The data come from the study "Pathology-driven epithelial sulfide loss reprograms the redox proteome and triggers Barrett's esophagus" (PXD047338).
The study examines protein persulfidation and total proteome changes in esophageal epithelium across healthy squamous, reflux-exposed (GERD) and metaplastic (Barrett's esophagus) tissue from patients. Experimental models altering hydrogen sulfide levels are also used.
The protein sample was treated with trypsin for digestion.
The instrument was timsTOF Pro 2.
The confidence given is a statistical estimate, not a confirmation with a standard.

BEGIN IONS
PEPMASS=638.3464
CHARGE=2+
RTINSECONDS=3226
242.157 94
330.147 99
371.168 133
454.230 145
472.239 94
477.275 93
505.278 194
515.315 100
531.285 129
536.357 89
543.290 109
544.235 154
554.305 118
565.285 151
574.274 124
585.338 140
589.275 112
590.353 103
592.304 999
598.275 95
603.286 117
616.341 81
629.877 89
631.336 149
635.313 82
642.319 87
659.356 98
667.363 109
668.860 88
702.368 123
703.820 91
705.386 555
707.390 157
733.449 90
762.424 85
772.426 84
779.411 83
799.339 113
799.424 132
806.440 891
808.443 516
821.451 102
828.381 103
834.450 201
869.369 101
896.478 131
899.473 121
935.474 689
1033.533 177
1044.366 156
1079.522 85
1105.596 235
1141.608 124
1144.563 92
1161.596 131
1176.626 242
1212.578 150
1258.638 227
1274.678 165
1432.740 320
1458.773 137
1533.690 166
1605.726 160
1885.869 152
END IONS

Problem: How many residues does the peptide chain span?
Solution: It contains 13 residues.

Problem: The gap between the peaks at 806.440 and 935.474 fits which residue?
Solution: The residue mass of glutamate (E) is 129.043, which matches the gap of 129.034.

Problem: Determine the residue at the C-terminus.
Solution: R, arginine.

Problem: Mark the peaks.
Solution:
* 592.30 = y6
* 806.44 = y8
* 935.47 = y9
* 705.39 = y7
* 1176.63 = y12
* 1105.60 = y11
* 505.28 = y5

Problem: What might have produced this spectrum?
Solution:
1. VAGLETISTATGR: 99%